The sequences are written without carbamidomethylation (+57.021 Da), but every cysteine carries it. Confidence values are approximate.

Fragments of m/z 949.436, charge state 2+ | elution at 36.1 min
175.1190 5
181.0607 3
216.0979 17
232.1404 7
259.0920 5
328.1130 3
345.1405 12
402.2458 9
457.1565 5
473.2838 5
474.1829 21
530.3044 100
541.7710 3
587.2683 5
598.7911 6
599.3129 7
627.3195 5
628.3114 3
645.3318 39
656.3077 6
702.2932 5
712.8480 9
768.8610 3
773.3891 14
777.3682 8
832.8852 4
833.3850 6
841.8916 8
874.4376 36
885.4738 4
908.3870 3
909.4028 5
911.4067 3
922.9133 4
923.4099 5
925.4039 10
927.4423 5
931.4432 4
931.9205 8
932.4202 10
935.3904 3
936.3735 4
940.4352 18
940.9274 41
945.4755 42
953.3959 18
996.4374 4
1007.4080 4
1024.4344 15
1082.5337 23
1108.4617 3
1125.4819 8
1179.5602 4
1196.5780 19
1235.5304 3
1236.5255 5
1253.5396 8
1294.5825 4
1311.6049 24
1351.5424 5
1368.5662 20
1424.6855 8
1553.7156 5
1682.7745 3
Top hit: SQEEIDNHATQN(deam)GAGLGR
Conf.: high, 99%
Explained intensity: 90%
Cleavages seen: 15 of 17
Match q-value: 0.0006
Neutral mass: 1896.857 Da
Residues the ladder does not order: S1-Q2, G15-L16
Ion assignments: 175.1190 (y1); 216.0979 (b2); 232.1404 (y2); 259.0920 (int(EE)); 328.1130 (b3-NH3); 345.1405 (b3); 402.2458 (y4); 457.1565 (b4-NH3); 473.2838 (y5); 474.1829 (b4); 530.3044 (y6); 541.7710 (y11^2+); 587.2683 (b5); 598.7911 (y12^2+); 628.3114 (y7-NH3); 645.3318 (y7); 656.3077 (y13^2+); 702.2932 (b6); 712.8480 (y14^2+); 768.8610 (y15-NH3^2+); 773.3891 (y8); 777.3682 (y15^2+); 832.8852 (y16-H2O^2+); 833.3850 (y16-NH3^2+); 841.8916 (y16^2+); 874.4376 (y9); 925.4039 (a8); 935.3904 (b8-H2O); 936.3735 (b8-NH3); 940.4352 (precursor-H2O^2+); 940.9274 (precursor-NH3^2+); 945.4755 (y10); 953.3959 (b8); 996.4374 (a9); 1007.4080 (b9-NH3); 1024.4344 (b9); 1082.5337 (y11); 1108.4617 (b10-NH3); 1125.4819 (b10); 1179.5602 (y12-NH3); 1196.5780 (y12); 1235.5304 (b11-H2O); 1236.5255 (b11-H2O iso1); 1253.5396 (b11); 1294.5825 (y13-NH3); 1311.6049 (y13); 1351.5424 (b12-NH3); 1368.5662 (b12); 1424.6855 (y14); 1682.7745 (y16)

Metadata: The sample material stems from Segatella baroniae B14. Conditions of this sample: strain: B14; material: cells; medium: M2-B. Proteolysis was carried out with trypsin. Instrument: Q Exactive HF; fragmentation: HCD.